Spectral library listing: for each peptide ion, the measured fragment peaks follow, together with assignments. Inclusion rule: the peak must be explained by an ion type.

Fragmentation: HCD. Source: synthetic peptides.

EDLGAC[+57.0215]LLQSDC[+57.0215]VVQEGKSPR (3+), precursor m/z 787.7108
133.0431 43.73% [imm C(cam)];
171.1128 14.87% [internal LG];
175.1189 16.49% [y_1];
199.1798 17.53% [internal LL-CO];
217.0817 25.51% [a_2];
227.0660 49.61% [b_2-H2O];
227.1747 14.21% [internal LL];
232.0741 19.12% [internal AC[+57.0215]];
242.1497 33.40% [internal LQ];
245.0756 81.88% [b_2];
246.1267 68.95% [internal C[+57.0215]L-CO];
255.1452 12.71% [y_2-NH3];
272.1713 41.67% [y_2];
274.1224 53.86% [internal C[+57.0215]L];
289.0963 55.22% [internal GAC[+57.0215]];
331.1263 12.99% [internal QSD];
340.1501 50.59% [b_3-H2O];
345.1611 17.77% [internal AC[+57.0215]L];
359.2049 54.83% [y_3];
363.0963 15.52% [internal SDC[+57.0215]];
387.2054 24.66% [internal C[+57.0215]LL];
397.1714 60.01% [b_4-H2O];
402.1813 28.42% [internal LGAC[+57.0215]];
468.2092 29.49% [b_5-H2O];
515.2650 20.52% [internal C[+57.0215]LLQ];
544.3203 83.20% [y_5];
673.3658 63.87% [y_6];
681.3265 24.28% [y_12^2];
736.3510 26.46% [y_13-H2O^2];
745.3514 16.26% [y_13^2];
784.3917 23.33% [y_7-NH3];
801.4222 96.68% [y_7];
801.8964 18.16% [y_14^2];
900.4899 100.00% [y_8];
999.5583 26.83% [y_9];
1159.5853 35.08% [y_10];
1274.6193 33.01% [y_11];
1361.6483 75.88% [y_12];
1472.6764 17.27% [y_13-NH3];
1489.7080 31.25% [y_13];
1602.7986 17.66% [y_14]
Certainty: 0.99

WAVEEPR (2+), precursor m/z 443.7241
102.0548 2.86% [imm E];
112.0867 2.51% [imm R-NH3];
143.1183 6.46% [internal AV-CO];
159.0913 79.05% [imm W];
171.1123 5.21% [internal AV];
175.1198 15.88% [y_1];
201.1230 35.42% [internal VE-CO];
229.1166 6.21% [internal VE];
230.1281 23.58% [a_2];
254.1610 3.18% [y_2-H2O];
255.1449 39.36% [y_2-NH3];
258.1227 14.44% [b_2];
272.1713 100.00% [y_2];
300.1561 3.27% [internal AVE];
383.2035 2.48% [y_3-H2O];
401.2135 11.76% [y_3];
512.2443 5.23% [y_4-H2O];
530.2564 21.11% [y_4];
629.3248 42.87% [y_5];
700.3616 55.13% [y_6]
Certainty: 0.99

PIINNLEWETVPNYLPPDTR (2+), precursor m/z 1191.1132
175.1190 2.66% [y_1];
183.1489 3.94% [a_2];
211.1445 6.54% [b_2];
276.1665 18.46% [y_2];
324.2278 3.14% [b_3];
342.1764 3.56% [internal INN];
391.1920 1.88% [y_3];
438.2712 4.43% [b_4];
471.2212 2.76% [y_4-NH3];
488.2490 4.10% [y_4];
535.2838 5.92% [b_5-NH3];
552.3143 5.29% [b_5];
567.2896 1.95% [y_5-H2O];
568.2761 1.72% [y_5-NH3];
585.2988 100.00% [y_5];
637.3993 2.58% [a_6];
648.3722 5.95% [b_6-NH3];
665.4006 7.66% [b_6];
698.3864 9.16% [y_6];
777.4182 6.53% [b_7-NH3];
794.4440 11.78% [b_7];
861.4481 2.19% [y_7];
963.4935 3.75% [b_8-NH3];
980.5214 6.26% [b_8];
1055.5200 1.73% [y_9-NH3];
1056.5172 1.76% [y_9-NH3 13C];
1072.5419 70.56% [y_9];
1092.5333 3.82% [b_9-NH3];
1109.5624 7.53% [b_9];
1171.6195 9.31% [y_10];
1182.1018 5.85% [parent-H2O^2];
1182.6034 9.45% [parent-NH3^2];
1210.6158 6.14% [b_10];
1272.6655 11.16% [y_11];
1291.6741 18.84% [b_11-H2O];
1309.6760 9.56% [b_11];
1401.6946 9.90% [y_12];
1587.7802 10.30% [y_13];
1698.8159 1.66% [y_14-H2O];
1716.8179 5.76% [y_14];
1717.8169 7.69% [y_14 13C];
1779.8982 3.28% [b_15-NH3];
1829.9058 2.01% [y_15]
Certainty: 0.99

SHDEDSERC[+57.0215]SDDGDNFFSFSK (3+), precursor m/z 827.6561
110.0714 29.07% [imm H];
120.0809 98.03% [imm F];
129.1023 34.76% [y_1-H2O];
130.0863 19.21% [y_1-NH3];
147.1130 24.47% [y_1];
197.1036 23.40% [a_2];
207.0876 10.07% [b_2-H2O];
216.1343 13.36% [y_2-H2O];
225.0982 100.00% [b_2];
234.1451 49.43% [y_2];
235.1065 9.32% [internal FS];
253.0927 10.32% [internal HD];
322.1119 5.09% [b_3-H2O];
340.1255 18.34% [b_3];
381.2130 17.27% [y_3];
468.2462 24.24% [y_4];
469.1691 6.01% [b_4];
584.1960 7.37% [b_5];
597.2959 4.23% [y_5-H2O];
615.3110 12.44% [y_5];
717.2499 6.74% [b_12^2];
794.2698 5.32% [b_14-H2O^2];
803.2690 14.14% [b_14^2];
851.2864 8.05% [b_15-H2O^2];
860.2914 19.86% [b_15^2];
933.8239 6.55% [b_16^2];
1048.4797 4.83% [y_9];
1120.4205 4.60% [y_19-NH3^2];
1128.9438 5.60% [y_19^2]
Certainty: 0.99